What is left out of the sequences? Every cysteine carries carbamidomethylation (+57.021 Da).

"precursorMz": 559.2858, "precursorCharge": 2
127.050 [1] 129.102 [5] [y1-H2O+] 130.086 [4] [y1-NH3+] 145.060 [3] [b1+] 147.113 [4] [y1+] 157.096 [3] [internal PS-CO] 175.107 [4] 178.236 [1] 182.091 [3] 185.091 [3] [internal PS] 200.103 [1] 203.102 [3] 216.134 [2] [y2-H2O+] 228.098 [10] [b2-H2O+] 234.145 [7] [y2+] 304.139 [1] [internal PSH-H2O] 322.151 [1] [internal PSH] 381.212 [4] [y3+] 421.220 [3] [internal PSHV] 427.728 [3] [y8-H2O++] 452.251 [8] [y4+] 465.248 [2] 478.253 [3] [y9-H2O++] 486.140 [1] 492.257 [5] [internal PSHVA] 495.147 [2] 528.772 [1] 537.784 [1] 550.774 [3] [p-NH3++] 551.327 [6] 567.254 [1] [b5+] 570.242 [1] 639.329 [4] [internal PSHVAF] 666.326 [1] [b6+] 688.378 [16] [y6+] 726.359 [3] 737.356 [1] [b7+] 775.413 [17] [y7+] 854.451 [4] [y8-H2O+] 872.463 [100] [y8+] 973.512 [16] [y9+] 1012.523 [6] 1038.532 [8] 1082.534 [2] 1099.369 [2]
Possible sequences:
1) (carb)-TTPSHVAFSK [85%]
Mods: carbamylation on the N-terminus
Elemental formula: C49H76N14O16
Intensity explained: 83%
Bond coverage: 9 of 9
Precursor neutral mass: 1116.557 Da
Stretches of unproven order: none

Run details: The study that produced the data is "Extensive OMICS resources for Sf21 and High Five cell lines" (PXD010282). Species in the dataset: Spodoptera frugiperda and Trichoplusia ni. Conditions of this sample: strain: High Five; material: cells; extract: tryptic peptides, high pH reversed-phase prefractionated; method: MaxQuant Andromeda peak list, HCD FTMS. Proteolysis was carried out with trypsin. Charge deconvolution was applied to those fragments whose charge was readable.